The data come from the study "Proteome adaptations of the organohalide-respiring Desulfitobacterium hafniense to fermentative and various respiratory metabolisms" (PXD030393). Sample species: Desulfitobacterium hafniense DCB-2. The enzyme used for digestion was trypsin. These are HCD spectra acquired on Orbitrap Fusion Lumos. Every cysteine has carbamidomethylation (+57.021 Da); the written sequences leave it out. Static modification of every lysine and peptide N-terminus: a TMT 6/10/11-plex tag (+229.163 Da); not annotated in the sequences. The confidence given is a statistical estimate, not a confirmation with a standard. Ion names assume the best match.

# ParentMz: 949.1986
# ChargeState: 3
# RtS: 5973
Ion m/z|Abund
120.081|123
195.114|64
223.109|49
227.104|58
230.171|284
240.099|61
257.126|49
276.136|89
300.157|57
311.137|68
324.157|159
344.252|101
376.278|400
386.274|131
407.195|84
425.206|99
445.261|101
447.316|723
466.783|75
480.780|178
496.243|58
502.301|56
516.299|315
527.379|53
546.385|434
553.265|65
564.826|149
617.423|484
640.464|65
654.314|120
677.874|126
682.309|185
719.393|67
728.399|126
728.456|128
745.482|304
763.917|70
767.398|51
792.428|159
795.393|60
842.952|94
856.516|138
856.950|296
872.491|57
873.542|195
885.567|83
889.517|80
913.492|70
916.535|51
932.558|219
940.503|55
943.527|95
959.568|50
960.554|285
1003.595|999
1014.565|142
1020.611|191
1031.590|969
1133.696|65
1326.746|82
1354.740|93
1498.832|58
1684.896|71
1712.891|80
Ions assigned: y1+ at 376.278, y2+ at 447.316, y3+ at 546.385, y4+ at 617.423, y5+ at 745.482, y6+ at 873.542, y7+ at 1020.611, y8+ at 1133.696, y16++ at 943.527, b1+ at 386.274, b6+ at 889.517, b6++ at 445.261, b7+ at 960.554, b7++ at 480.780, b8+ at 1031.590, b8++ at 516.299, b9++ at 564.826, b11+ at 1354.740, b11++ at 677.874, b12++ at 728.399, b13++ at 763.917, b14++ at 792.428, b15+ at 1712.891, b15++ at 856.950, b16++ at 913.492, y5-NH3+ at 728.456, y6-NH3+ at 856.516, y7-NH3++ at 502.301, b6-NH3+ at 872.491, b8-NH3+ at 1014.565, b12-H2O++ at 719.393, a7+ at 932.558, a8+ at 1003.595, a11+ at 1326.746, a15+ at 1684.896, int. PP at 195.114, int. PE at 227.104, int. QQ at 257.126, int. FQ at 276.136, int. GEL at 300.157, int. PPE at 324.157, int. SFAT at 407.195, int. PPET at 425.206, int. PPETA at 496.243, int. PPETAG at 553.265, immonium F at 120.081, intact tag at 230.171
Top hit: RPSFATAAPPETAGELFQQAVAK
Confidence in the match: confident, 99%
Competing matches: none in contention
PTMs: only the fixed ones | Calculated monoisotopic mass: 2844.5540 Da | Precursor error: +7.0 ppm | Backbone bonds with an ion: 17 of 22 | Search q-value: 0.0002 | Protein: D-aminoacyl-tRNA deacylase (dtd, B8FQT8) | Species: Desulfitobacterium hafniense | Measured neutral mass: 2844.574 Da